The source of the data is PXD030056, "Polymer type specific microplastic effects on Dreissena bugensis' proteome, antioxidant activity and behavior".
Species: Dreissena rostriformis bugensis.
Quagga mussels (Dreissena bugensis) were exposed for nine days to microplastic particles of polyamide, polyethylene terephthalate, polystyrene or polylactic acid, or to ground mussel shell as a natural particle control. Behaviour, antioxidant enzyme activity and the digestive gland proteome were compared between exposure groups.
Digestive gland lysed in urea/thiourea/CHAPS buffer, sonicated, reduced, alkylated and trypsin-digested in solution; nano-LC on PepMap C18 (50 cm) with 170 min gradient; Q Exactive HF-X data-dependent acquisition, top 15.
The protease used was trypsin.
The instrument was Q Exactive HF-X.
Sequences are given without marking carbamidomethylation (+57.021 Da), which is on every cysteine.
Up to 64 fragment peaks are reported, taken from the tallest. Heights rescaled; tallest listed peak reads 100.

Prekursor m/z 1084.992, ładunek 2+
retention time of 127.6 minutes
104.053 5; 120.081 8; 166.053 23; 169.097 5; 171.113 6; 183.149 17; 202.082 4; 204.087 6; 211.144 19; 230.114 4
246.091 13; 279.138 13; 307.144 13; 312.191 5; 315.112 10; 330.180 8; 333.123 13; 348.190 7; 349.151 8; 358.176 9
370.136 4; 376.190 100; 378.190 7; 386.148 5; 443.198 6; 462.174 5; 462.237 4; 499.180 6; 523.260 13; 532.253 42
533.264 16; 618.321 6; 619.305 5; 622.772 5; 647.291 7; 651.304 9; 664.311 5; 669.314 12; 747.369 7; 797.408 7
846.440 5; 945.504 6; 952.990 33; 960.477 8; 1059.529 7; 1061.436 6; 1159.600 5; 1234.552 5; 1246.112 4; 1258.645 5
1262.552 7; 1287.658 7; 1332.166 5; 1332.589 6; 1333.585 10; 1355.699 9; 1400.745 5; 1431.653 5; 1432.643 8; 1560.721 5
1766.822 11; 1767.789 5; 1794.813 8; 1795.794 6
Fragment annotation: 166.053 = y1+ +M(+15.99); 279.138 = y2+ +I; 376.190 = y3+ +P; 523.260 = y4+ +F; 443.198 = b4+; 1061.436 = b9+; 1332.589 = b12+ +SIA; 1431.653 = b13+ +V; 312.191 = y3-CH4SO+; 622.772 = b11-NH3++; 462.237 = int(VQSF); 104.053 = imm(M); 120.081 = imm(F)
Peptide call: RGNDECSIESIAVQSFPIM(+15.99)
Est. probability: 90%
Alternatives: none in contention
Monoisotopic mass: 2167.9878 Da; Matched intensity: 31%; Bond coverage: 8 of 18; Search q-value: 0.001; From protein: Dipeptidyl peptidase 1 (DPMN_120443, A0A9D4JS42); Position in protein: 448-466; Residues whose order the peaks leave open: R1-D4, E5-E9, S10-A12, Q14-S15